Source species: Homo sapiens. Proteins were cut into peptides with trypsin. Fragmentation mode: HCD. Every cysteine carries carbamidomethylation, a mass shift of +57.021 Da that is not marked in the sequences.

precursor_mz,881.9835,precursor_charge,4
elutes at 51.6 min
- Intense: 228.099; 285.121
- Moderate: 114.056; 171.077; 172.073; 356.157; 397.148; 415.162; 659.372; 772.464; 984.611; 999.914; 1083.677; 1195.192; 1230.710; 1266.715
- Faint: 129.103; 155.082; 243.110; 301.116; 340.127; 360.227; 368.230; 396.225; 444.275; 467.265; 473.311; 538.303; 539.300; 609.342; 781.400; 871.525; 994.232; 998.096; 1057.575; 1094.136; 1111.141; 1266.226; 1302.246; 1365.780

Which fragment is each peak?
360.227: y4 | 473.311: y5 | 659.372: y7 | 772.464: y8 | 871.525: y9 | 984.611: y10 | 1083.677: y11 | 998.096: y18(2+) | 1111.141: y20(2+) | 1195.192: y22(2+) | 1230.710: y23(2+) | 1266.226: y24(2+) | 1365.780: y27(2+) | 999.914: y30(3+) | 114.056: b1 | 171.077: b2 | 228.099: b3 | 285.121: b4 | 356.157: b5 | 129.103: y1-H2O | 155.082: internal PG | 172.073: internal GGG | 243.110: internal GGGA | 301.116: internal GAGD | 396.225: internal PGLGA | 467.265: internal PGLGAA

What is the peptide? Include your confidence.
* (ac)-AGGGAGDPGLGAAAAPAPETREHLFKVLVIGELGVGK [99%]

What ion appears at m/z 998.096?
m/z 998.096, ion y18(2+), the last 18 residues (TREHLFKVLVIGELGVGK), charge 2+.

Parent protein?
Ras-related protein Rab-32 (RAB32, Q13637), residues 2 to 38.

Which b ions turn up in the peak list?
b1, b2, b3, b4 and b5.